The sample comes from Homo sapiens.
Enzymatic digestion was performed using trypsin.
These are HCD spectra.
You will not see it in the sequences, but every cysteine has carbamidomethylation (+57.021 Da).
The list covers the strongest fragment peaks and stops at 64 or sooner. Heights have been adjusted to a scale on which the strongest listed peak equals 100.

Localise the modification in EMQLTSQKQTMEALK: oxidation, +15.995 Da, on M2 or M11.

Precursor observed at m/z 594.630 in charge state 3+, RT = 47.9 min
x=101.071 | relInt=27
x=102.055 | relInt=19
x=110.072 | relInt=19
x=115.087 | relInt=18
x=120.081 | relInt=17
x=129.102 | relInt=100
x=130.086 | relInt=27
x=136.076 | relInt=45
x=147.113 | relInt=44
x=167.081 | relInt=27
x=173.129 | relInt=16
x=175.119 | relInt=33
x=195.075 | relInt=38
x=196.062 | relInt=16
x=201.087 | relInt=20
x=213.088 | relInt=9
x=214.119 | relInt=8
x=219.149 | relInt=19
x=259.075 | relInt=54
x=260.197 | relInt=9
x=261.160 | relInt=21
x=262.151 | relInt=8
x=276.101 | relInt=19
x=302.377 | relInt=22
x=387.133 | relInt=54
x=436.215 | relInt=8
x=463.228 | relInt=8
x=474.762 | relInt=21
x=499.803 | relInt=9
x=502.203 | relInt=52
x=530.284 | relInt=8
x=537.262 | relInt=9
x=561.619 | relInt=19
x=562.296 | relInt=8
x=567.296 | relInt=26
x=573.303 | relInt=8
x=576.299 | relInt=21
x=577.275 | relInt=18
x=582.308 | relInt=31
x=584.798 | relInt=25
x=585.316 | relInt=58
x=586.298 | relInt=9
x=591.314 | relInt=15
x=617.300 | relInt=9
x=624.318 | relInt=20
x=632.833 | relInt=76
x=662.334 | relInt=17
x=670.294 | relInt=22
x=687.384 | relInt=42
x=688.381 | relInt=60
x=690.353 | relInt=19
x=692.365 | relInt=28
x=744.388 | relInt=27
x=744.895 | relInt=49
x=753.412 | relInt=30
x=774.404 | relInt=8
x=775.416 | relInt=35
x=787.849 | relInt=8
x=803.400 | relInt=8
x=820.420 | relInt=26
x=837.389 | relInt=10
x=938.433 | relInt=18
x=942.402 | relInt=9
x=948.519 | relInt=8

It is on M2, making the peptide EM[Oxidation]QLTSQKQTMEALK. The ion evidence from y10^2 at 582.308, y11^2 at 632.833 and y6 at 692.365 matches a modified M2 and not a modification on M11.

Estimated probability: 99%
Labelled peaks: 129.102 [y1-H2O] | 632.833 [y11^2] | 387.133 [b3-H2O] | 259.075 [b2-H2O] | 744.895 [y13-NH3^2] | 147.113 [y1] | 582.308 [y10^2] | 692.365 [y6] | 130.086 [y1-NH3] | 101.071 [immonium Q] | 820.420 [y7] | 474.762 [y8^2] | 624.318 [y11-NH3^2] | 102.055 [a1] | 591.314 [y5] | 260.197 [y2] | 213.088 [b2-CH4SO] | 573.303 [y5-H2O] | 803.400 [y7-NH3] | 948.519 [y8] | 530.284 [y9-NH3^2]